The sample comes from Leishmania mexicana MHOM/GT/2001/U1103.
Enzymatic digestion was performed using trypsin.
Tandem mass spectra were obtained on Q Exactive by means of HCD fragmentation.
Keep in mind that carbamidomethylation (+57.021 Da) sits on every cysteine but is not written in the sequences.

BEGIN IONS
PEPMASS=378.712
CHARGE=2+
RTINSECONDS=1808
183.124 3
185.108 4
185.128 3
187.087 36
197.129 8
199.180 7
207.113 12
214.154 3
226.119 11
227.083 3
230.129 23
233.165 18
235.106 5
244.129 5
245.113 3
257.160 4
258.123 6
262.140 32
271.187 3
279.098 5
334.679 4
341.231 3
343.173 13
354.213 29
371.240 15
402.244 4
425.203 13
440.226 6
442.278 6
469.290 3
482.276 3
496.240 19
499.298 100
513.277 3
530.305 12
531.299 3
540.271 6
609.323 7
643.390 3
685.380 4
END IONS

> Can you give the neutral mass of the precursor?
755.409 Da, obtained as 2 × (m/z − 1.00728).

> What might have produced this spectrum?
{"AWGAPVR": "very high, 99%"}

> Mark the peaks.
ion	m/z
int PV	197.13
int GAP	226.12
a2	230.13
y2-NH3	257.16
b2	258.12
y6-NH3(2+)	334.68
y3-NH3	354.21
y3	371.24
y4	442.28
y5-NH3	482.28
y5	499.30
y6	685.38

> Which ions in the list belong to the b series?
b2.